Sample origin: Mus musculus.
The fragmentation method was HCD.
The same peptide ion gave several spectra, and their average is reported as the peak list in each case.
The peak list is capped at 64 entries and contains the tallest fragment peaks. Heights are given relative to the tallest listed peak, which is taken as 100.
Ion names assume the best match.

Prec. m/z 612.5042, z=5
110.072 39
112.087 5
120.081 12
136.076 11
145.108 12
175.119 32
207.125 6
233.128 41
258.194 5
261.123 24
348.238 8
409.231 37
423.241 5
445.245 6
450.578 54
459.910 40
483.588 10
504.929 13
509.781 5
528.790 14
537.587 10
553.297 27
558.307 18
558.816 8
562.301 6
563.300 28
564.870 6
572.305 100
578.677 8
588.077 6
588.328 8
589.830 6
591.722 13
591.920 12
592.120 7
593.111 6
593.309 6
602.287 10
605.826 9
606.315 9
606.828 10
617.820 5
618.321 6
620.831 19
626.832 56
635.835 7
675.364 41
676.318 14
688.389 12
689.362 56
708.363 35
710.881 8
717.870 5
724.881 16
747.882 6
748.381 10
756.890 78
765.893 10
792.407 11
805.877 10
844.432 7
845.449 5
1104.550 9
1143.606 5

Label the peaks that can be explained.
* 572.305 = b9^2+
* 756.890 = y13-H3PO4^2+
* 626.832 = y11-H3PO4^2+
* 233.128 = PY-CO internal
* 459.910 = b11^3+
* 110.072 = Imm-H
* 409.231 = y3
* 708.363 = y12-H3PO4^2+
* 175.119 = y1
* 563.300 = b9-H2O^2+
* 553.297 = y10-H3PO4^2+
* 261.123 = PY internal
* 620.831 = b10^2+
* 724.881 = b12^2+
* 528.790 = b8^2+
* 688.389 = y6-H3PO4
* 120.081 = Imm-F
* 145.108 = tag ion
* 136.076 = Imm-Y
* 792.407 = y14-H3PO4^2+
* 805.877 = y13^2+
* 483.588 = b12^3+
* 537.587 = y13^3+
* 602.287 = y10^2+
* 1143.606 = b9
* 258.194 = b1
* 112.087 = Imm-R-NH3
* 423.241 = b6^2+
* 509.781 = y9-H3PO4^2+

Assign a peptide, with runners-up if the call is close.
[iTRAQ4plex]-LSSAWRPNSPHAPYFSSSRPLS[Phospho]PHR
Confidence: 95%

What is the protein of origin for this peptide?
Vinexin (Sorbs3, Q9R1Z8), residues 381 to 405.